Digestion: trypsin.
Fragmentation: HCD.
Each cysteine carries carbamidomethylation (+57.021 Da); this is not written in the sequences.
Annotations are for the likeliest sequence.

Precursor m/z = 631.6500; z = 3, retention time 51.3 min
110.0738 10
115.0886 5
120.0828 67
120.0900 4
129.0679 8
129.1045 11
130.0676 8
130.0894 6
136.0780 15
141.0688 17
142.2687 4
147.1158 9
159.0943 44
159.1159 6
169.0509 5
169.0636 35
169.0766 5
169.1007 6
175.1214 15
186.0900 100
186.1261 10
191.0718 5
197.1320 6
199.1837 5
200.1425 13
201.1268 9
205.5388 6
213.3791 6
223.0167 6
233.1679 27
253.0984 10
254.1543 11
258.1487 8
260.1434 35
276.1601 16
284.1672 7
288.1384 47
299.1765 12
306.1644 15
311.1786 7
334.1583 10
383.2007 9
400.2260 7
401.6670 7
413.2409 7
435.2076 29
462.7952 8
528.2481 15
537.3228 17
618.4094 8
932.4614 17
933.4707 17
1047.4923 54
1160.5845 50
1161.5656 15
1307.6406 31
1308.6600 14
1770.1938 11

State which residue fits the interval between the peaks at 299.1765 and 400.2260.
The separation is 101.0495, consistent with threonine (T) at residue mass 101.0477.

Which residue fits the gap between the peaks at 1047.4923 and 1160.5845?
The interval measures 113.0922 and matches leucine or isoleucine (L/I), residue mass 113.0841.

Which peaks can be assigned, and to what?
147.12: y1 +K
276.16: y2 +E
528.25: y4 +HD
932.46: y8
1047.49: y9 +D
1160.58: y10 +I
1307.64: y11 +F
186.09: b2 +AN
299.18: b3 +I
400.23: b4 +T
129.10: y1-H2O
130.09: y1-NH3
258.15: y2-H2O
130.07: y2-NH3^2
169.06: b2-NH3
383.20: b4-NH3
253.10: int HD
260.14: int TW-CO
288.14: int TW
306.16: int WF-CO
334.16: int WF
435.21: int TWF
110.07: imm. H
120.08: imm. F
159.09: imm. W
933.47: y8+i

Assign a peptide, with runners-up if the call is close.
ANITWFIDGSFLHDEK (very strong)

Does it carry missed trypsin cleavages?
It has none.

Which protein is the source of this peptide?
T-cell surface protein tactile (CD96, P40200), residues 299 to 314.

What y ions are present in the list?
y1, y2, y4, y8, y9, y10 and y11.

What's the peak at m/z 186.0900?
Peak m/z 186.0900 -> b2: the first 2 residues (AN), charge 1+.